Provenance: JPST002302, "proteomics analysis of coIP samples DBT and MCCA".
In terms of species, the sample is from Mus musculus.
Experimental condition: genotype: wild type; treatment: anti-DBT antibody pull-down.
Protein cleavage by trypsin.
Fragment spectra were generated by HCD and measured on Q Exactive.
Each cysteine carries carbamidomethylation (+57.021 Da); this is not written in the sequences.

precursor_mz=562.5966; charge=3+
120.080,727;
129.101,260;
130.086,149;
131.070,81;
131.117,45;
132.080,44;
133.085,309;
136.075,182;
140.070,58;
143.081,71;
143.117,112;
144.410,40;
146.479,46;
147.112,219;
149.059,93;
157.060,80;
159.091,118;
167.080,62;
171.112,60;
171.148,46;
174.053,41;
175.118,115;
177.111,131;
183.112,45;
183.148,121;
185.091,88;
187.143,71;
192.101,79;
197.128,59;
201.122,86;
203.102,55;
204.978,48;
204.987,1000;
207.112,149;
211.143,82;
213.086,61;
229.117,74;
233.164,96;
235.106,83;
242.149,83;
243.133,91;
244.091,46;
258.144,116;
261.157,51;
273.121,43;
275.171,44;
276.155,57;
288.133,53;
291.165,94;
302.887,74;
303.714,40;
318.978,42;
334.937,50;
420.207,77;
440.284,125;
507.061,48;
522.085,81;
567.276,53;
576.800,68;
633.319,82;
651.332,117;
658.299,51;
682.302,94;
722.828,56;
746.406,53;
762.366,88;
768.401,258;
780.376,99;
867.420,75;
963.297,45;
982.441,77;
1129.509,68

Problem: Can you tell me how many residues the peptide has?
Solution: Peptide length = 15 residues.

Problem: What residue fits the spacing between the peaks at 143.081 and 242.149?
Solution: A gap of 99.068 fits valine (V), residue mass 99.068.

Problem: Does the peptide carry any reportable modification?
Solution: Yes. Modification(s): deamidation on Q12.

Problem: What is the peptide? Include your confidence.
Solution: AAVEWFDGKDFQ(+0.98)GSK
Posterior probability: 0.99
Alternative assignments: nothing close

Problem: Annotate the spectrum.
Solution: immonium F (120.080) | y1-18 (129.101) | y1-17 (130.086) | b2 (143.081) | y1 (147.112) | immonium W (159.091) | b3 (242.149) | y3 (291.165) | y4 (420.207) | y5 (567.276) | y11^2 (658.299) | y6 (682.302) | y8 (867.420) | y9 (982.441) | y10 (1129.509)